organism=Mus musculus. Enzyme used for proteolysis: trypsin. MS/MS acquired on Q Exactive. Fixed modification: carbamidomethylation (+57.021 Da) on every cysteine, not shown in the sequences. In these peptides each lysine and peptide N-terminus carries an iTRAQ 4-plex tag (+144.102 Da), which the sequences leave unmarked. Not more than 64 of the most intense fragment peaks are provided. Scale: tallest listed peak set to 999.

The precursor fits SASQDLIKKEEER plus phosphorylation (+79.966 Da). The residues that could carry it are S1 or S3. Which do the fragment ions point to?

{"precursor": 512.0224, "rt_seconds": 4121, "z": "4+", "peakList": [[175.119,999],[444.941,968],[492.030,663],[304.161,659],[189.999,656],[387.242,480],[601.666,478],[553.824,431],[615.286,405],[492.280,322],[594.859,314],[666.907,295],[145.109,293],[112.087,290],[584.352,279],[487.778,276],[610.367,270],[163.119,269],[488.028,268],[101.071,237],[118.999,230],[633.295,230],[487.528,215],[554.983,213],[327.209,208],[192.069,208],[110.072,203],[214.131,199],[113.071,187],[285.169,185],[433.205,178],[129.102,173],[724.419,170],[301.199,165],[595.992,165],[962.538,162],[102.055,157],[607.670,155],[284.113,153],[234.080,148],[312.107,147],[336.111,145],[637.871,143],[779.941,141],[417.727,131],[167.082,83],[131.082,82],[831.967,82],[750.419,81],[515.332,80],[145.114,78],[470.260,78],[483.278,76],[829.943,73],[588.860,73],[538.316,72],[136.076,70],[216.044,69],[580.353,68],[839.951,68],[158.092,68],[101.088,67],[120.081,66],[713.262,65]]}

On the basis of b1 at 312.107, y11 3+ at 554.983 and y11 2+ at 831.967, the site that fits is S1, not S3. The modified residue is S1: S[+79.9663]ASQDLIKKEEER.

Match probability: 0.98
Peak identities:
175.119,y1
304.161,y2
433.205,y3
417.727,y5 2+
553.824,y6 2+
610.367,y7 2+
666.907,y8 2+
444.941,y8 3+
724.419,y9 2+
831.967,y11 2+
554.983,y11 3+
312.107,b1
713.262,b5
158.092,y1-NH3
779.941,y10-NH3 2+
285.169,b2-H3PO4
615.286,b5-H3PO4
284.113,a1
487.528,prec-H3PO4 4+
470.260,internal QDLI
101.071,immonium Q
102.055,immonium E
112.087,immonium R-NH3
145.109,tag ion
487.778,prec-H3PO4 4+ M+1
488.028,prec-H3PO4 4+ M+2